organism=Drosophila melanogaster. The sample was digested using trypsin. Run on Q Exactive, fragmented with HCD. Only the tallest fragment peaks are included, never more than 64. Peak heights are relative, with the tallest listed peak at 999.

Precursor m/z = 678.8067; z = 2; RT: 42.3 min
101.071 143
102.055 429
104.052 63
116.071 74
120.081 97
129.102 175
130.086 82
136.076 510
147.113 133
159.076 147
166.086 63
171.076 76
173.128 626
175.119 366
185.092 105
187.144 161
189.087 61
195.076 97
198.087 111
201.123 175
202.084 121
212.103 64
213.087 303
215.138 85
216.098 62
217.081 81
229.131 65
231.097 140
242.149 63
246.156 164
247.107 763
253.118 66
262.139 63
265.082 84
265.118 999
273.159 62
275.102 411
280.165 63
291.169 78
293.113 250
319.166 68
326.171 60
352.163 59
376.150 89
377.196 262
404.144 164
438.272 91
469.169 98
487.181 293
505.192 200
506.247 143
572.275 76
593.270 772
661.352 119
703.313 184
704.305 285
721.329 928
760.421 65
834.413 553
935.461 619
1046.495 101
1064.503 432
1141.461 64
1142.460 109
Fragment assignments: 175.119 y1 +R; 246.156 y2 +A; 377.196 y3 +M; 593.270 y5 +SE; 721.329 y6 +Q; 834.413 y7 +L; 935.461 y8 +T; 1064.503 y9 +E; 293.113 b2 +EY; 229.131 y2-NH3; 703.313 y6-H2O; 704.305 y6-NH3; 352.163 y6-H2O^2+; 1046.495 y9-H2O; 275.102 b2-H2O; 404.144 b3-H2O; 505.192 b4-H2O; 102.055 a1; 265.118 a2; 187.144 int. TL-CO; 189.087 int. SE-CO; 198.087 int. QS-H2O; 213.087 int. ET-H2O; 215.138 int. TL; 216.098 int. QS; 217.081 int. SE; 231.097 int. ET; 242.149 int. LQ; 101.071 imm. Q; 104.052 imm. M; 136.076 imm. Y
Ranking:
1. EYETLQSEMAR | very strong, 99%
Monoisotopic mass: 1355.6027 Da; Bonds covered: 8 of 10; Protein match: Kinesin heavy chain (Khc, P17210); Organism: Drosophila melanogaster; Observed mass: 1355.599 Da; Order taken from the database: E1-Y2, S7-E8